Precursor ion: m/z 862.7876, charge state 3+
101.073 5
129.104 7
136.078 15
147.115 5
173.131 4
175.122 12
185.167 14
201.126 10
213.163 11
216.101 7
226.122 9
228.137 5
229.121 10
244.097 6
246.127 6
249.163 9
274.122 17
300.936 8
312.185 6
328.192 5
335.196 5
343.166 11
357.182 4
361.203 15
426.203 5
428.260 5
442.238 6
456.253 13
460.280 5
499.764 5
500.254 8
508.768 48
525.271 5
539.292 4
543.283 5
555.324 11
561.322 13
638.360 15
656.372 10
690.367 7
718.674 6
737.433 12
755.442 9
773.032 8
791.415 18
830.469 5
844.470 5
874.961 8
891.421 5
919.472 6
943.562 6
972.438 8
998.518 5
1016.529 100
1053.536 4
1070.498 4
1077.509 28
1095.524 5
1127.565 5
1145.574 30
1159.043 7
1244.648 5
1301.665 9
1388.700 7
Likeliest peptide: VLDGAVTVLDSQSGVEPQTETVWR
Match confidence: 0.99
Calculated mass: 2585.2973 Da
Matched intensity: 69%
Bond coverage: 17 of 23
Stretches of unproven order: V1-L2, G4-A5, L9-Q12, T21-V22
Peaks accounted for: immonium Q 101.07 | internal VT-CO 173.13 | y1 175.12 | a2 185.17 | internal VT 201.13 | b2 213.16 | internal SQ 216.10 | internal PQ 226.12 | internal GAV 228.14 | internal LD 229.12 | internal DGA 244.10 | b3 328.19 | internal DGAV 343.17 | internal LDGA 357.18 | y2 361.20 | b5 456.25 | y8-H2O 2+ 499.76 | y8-NH3 2+ 500.25 | y8 2+ 508.77 | b6 555.32 | y4 561.32 | b7-H2O 638.36 | b7 656.37 | y5 690.37 | b8-H2O 737.43 | b8 755.44 | y6 791.42 | y7 919.47 | y8-H2O 998.52 | y8 1016.53 | y9-H2O 1127.57 | y9 1145.57 | y10 1244.65 | y11 1301.67 | y12 1388.70

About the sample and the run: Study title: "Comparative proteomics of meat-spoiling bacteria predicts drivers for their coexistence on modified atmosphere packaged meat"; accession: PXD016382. Recorded for this sample: material: bacterial cells; medium: meat simulation medium; time: exponential growth phase. Peptides were generated by digestion with trypsin. Spectra were recorded on Q Exactive HF-X using HCD fragmentation.